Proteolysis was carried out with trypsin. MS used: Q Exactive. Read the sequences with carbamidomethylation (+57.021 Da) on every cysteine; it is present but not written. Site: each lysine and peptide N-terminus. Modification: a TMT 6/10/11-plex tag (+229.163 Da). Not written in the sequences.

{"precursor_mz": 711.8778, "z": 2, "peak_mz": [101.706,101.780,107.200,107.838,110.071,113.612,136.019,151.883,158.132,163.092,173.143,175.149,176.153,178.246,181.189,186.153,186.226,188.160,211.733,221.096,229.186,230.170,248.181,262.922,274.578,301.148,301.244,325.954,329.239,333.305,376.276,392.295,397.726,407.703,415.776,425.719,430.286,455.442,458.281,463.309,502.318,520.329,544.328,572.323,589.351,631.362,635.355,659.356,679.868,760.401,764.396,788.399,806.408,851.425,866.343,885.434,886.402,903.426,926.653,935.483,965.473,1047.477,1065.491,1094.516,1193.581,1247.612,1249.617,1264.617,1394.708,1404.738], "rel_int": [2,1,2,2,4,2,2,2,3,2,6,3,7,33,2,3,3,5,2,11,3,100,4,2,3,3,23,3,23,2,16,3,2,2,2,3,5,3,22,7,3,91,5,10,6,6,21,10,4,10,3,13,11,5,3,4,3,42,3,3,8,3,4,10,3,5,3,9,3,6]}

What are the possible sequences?
VENSEN(deam)GSK
ID confidence: 99%

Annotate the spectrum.
376.276 -> y1, 463.309 -> y2, 520.329 -> y3, 635.355 -> y4, 764.396 -> y5, 851.425 -> y6, 965.473 -> y7, 1094.516 -> y8, 329.239 -> b1, 458.281 -> b2, 572.323 -> b3, 659.356 -> b4, 788.399 -> b5, 903.426 -> b6, 1047.477 -> b8, 502.318 -> y3-H2O, 886.402 -> b6-NH3, 301.244 -> a1, 430.286 -> a2, 544.328 -> a3, 631.362 -> a4, 760.401 -> a5, 230.170 -> tag ion